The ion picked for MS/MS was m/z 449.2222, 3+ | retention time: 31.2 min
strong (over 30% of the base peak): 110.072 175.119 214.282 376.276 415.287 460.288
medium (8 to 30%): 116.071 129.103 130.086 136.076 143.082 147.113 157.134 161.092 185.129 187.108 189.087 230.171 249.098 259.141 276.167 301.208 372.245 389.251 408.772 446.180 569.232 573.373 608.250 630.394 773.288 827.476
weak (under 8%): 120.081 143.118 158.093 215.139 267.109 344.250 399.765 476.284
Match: STEHNM(ox)GLALTR [high]
Modifications: oxidation on M6 | Chemical formula: C54H92N18O20S | Calculated monoisotopic mass: 1344.6456 Da | Mass error: -0.6 ppm | Intensity explained: 47% | Bond coverage: 8 of 11 | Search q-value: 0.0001 | Protein match: Alpha-1,6-mannosyl-glycoprotein 2-beta-N-acetylglucosaminyltransferase (MGAT2, Q10469) | Measured neutral mass: 1344.645 Da | Order taken from the database: S1-T2, E3-N5
Labelled peaks:
- y1, 175.119
- y2, 276.167
- y3, 389.251
- y4, 460.288
- y5, 573.373
- y6, 630.394
- b2, 189.087
- b5, 569.232
- b7, 773.288
- y1-NH3, 158.093
- y2-NH3, 259.141
- y8-CH4SO, 827.476
- a2, 161.092
- int(LA-CO), 157.134
- int(LA), 185.129
- int(LT), 215.139
- int(EH-H2O), 249.098
- int(EH), 267.109
- imm(H), 110.072

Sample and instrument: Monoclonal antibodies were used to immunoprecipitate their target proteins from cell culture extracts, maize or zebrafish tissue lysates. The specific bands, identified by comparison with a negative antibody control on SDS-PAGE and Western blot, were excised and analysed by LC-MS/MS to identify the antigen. Experimental condition: material: SDS-PAGE gel band of immunoprecipitate; treatment: immunoprecipitation with monoclonal antibody; extract: antibody pull-down, in-gel digest. Proteins were proteolysed with trypsin. Fragmented using HCD.